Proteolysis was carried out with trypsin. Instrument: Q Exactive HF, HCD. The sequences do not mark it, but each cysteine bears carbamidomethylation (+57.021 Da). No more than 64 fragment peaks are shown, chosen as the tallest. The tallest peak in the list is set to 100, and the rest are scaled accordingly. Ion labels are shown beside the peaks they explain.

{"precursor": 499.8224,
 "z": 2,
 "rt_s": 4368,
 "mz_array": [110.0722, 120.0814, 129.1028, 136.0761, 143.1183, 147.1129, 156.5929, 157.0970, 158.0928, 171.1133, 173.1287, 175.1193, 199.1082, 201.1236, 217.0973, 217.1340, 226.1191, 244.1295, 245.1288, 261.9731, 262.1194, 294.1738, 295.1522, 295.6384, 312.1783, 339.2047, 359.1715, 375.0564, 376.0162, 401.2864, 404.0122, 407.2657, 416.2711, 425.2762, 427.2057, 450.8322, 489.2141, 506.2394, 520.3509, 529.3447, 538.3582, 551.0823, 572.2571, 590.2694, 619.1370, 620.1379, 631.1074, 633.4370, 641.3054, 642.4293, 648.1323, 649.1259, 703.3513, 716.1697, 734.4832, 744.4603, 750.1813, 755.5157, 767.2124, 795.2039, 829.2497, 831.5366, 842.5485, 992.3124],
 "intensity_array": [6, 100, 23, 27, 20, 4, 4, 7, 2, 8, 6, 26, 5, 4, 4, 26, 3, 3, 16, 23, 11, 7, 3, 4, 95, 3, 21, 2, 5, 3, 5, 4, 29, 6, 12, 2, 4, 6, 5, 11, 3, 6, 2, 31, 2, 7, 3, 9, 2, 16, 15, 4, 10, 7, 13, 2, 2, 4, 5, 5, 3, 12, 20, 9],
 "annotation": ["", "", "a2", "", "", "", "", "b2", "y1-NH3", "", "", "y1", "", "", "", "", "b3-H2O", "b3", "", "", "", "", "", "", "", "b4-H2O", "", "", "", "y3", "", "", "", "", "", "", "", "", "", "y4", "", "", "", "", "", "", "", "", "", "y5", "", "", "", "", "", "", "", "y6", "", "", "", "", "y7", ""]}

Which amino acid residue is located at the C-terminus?
R (arginine).

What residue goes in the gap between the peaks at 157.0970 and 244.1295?
Between the peaks lies a gap of 87.0325, matching serine (S), for which the residue mass is 87.0320.

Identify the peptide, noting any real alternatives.
GVSLLQLLR 0.99

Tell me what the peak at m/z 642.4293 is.
Ion: y5. m/z: 642.4293. Corresponds to the last 5 residues (LQLLR), charge 1+.

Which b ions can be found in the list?
b2 and b3.

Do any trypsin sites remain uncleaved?
No site was missed.